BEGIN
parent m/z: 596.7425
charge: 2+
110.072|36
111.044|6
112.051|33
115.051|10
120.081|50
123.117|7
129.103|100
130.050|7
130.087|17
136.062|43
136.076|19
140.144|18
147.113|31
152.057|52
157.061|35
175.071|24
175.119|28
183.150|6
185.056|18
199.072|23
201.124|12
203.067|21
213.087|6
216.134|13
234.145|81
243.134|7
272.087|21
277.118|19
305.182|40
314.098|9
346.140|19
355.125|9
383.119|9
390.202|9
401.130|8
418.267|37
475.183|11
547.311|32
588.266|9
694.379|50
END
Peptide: SDS(ph)EFELASK
Confidence in the match: highly likely, 85%
Other candidates: S(ph)DSEFELASK [less likely, 10%]
Chemical formula: C47H74N11O23P | Calculated mass: 1191.4697 Da | Bond coverage: 7 of 9 | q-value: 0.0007 | From protein: Phosphodiesterase (A0A913WT47) | Taxon: Exaiptasia diaphana | Precursor neutral mass: 1191.470 Da | Residues the ladder does not order: S1-D2, S3-E4
Marked peaks (top candidate): 120.081: F immonium, 129.103: y_1-H2O, 130.087: y_1-NH3, 147.113: y_1, 175.071: a_2, 185.056: b_2-H2O, 203.067: b_2, 216.134: y_2-H2O, 234.145: y_2, 243.134: int EL, 272.087: b_3-H3PO4, 277.118: int EF, 305.182: y_3, 390.202: int FEL, 401.130: b_4-H3PO4, 418.267: y_4, 547.311: y_5, 694.379: y_6

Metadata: The material is from Exaiptasia diaphana. Sample details: material: whole anemones; extract: TiO2 phosphopeptide enrichment after high pH fractionation. The sample was digested using trypsin. Fragment m/z values are singly charged equivalents where a charge could be assigned, and as recorded otherwise.